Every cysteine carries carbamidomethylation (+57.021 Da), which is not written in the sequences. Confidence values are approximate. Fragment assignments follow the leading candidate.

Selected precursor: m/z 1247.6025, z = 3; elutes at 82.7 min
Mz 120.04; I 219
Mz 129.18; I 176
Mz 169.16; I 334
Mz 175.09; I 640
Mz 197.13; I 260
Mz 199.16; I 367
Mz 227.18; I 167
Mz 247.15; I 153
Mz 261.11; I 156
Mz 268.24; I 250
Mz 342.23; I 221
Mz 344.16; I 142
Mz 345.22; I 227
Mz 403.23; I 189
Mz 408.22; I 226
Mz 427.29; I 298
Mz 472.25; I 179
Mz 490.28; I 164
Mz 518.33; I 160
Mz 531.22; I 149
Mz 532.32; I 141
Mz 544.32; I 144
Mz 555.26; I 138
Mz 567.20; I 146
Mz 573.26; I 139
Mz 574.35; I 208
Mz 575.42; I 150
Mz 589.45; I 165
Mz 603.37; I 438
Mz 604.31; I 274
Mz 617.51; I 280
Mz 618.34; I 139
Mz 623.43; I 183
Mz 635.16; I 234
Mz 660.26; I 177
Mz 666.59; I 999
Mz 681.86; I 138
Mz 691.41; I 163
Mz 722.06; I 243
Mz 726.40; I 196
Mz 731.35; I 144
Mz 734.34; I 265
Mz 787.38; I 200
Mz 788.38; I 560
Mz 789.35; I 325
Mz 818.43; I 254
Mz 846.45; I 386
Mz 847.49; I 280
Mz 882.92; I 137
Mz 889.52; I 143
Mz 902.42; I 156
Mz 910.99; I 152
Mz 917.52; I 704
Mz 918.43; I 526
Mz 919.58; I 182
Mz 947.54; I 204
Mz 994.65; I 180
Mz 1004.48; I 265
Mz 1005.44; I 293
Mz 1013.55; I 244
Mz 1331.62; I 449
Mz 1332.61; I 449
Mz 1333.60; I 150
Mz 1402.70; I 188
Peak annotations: imm F (120.04), y1 (175.09), a2 (199.16), b2 (227.18), b3 (342.23), y3 (403.23), y4 (532.32), b5-H2O (544.32), y5 (603.37), y18+++ (660.26), b6-H2O (691.41), y6 (731.35), y7 (788.38), y7 isotope (789.35), a7 (818.43), b7 (846.45), b16++ (882.92), b17++ (910.99), y8 (917.52), y8 isotope (918.43), y9 (1004.48), y12 (1331.62), y12 isotope (1332.61)
Peptide call: LIDYGFHAPTM(ox)SFPVAGTLM(ox)VEPTESEGKAELDR
Probability: 90%
Modifications: oxidation on M11 and oxidation on M20
Chemical formula: C165H254N40O55S2
Monoisotopic mass: 3739.7750 Da
Matched intensity: 45%
Cleavages seen: 14 of 33
Stretches of unproven order: Y4-H7, A8-A16, T18-E22, P23-E25, L32-D33

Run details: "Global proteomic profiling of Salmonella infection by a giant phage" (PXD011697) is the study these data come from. The analysed material came from Salmonella phage SPN3US. Sample details: material: cells; medium: M9CA medium with glucose. Protease used: trypsin. Instrument: Orbitrap Fusion Lumos. Low-resolution MS/MS; allow 0.5 m/z on fragment masses.